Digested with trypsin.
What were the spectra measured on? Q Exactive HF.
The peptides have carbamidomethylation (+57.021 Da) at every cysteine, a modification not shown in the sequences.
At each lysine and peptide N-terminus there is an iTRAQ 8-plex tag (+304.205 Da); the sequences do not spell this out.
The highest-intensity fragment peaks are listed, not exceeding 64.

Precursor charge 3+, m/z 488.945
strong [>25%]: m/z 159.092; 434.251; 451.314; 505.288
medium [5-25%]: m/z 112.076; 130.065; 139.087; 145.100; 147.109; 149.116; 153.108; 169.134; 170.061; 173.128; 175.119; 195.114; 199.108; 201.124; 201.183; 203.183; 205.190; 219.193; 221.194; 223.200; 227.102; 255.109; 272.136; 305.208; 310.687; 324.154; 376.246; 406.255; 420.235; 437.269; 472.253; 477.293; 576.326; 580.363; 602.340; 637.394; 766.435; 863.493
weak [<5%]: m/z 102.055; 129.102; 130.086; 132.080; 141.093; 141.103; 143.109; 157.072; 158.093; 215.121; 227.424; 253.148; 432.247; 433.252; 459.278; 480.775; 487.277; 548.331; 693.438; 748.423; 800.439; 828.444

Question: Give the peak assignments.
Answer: 451.314 -> y1; 637.394 -> y2; 766.435 -> y3; 863.493 -> y4; 432.247 -> y4++; 480.775 -> y5++; 434.251 -> b1; 505.288 -> b2; 602.340 -> b3; 828.444 -> b5; 310.687 -> y2-NH3++; 748.423 -> y3-H2O; 472.253 -> y5-NH3++; 487.277 -> b2-H2O; 406.255 -> a1; 477.293 -> a2; 800.439 -> a5; 195.114 -> PP internal; 199.108 -> PE-CO internal; 227.102 -> PE internal; 324.154 -> PPE internal; 102.055 -> immonium E; 159.092 -> immonium W; 305.208 -> intact tag

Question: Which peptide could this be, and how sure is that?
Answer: EAPPEWK
Probability correct: 0.99
Other possibilities: none found

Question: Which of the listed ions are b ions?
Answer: b1, b2, b3 and b5.

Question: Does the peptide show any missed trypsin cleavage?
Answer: No missed cleavages.

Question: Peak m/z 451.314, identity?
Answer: At m/z 451.314 the ion is y1, which denotes the last residue (K), charge 1+.

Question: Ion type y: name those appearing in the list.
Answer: y1, y2, y3, y4 and y5.